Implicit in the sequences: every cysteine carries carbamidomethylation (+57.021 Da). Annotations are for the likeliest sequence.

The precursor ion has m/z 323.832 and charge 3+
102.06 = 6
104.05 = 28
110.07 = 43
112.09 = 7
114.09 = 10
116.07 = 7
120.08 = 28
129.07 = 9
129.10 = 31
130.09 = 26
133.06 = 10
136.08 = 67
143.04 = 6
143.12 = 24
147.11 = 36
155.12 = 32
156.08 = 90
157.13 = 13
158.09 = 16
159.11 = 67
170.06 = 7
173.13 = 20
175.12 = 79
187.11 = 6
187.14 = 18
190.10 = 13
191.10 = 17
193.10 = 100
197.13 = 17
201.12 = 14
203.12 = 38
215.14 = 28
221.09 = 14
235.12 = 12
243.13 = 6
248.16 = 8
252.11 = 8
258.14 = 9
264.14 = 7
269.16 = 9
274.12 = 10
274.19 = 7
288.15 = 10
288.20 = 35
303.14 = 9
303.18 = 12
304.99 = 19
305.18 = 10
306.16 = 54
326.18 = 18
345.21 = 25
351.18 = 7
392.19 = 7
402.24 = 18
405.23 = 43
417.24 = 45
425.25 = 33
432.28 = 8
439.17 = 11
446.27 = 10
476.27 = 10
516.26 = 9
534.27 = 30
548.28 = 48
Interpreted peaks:
y1+ +K: 147.11
y2+ +T: 248.16
y3+ +P: 345.21
y6++ +DWH: 392.19
b2+ +SV: 187.11
y1-H2O+: 129.10
y1-NH3+: 130.09
y2-NH3++: 116.07
a2+: 159.11
imm(H): 110.07
Assignment: SVDWHPTK (fairly high)
Calculated mass: 968.4716 Da; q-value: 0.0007; Order taken from the database: S1-V2, D3-H5

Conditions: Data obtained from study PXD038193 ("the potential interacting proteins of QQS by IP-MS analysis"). Species of origin: Arabidopsis thaliana. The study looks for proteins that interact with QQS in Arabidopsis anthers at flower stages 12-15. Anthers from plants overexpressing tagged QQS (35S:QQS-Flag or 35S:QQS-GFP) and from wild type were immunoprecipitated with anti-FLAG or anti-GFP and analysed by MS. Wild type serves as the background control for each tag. Sample details: material: anthers; time: flower stage 12-15; genotype: QQS overexpression (35S:QQS-GFP); extract: anti-GFP immunoprecipitation. The digest was prepared with trypsin. Acquired on LTQ with HCD.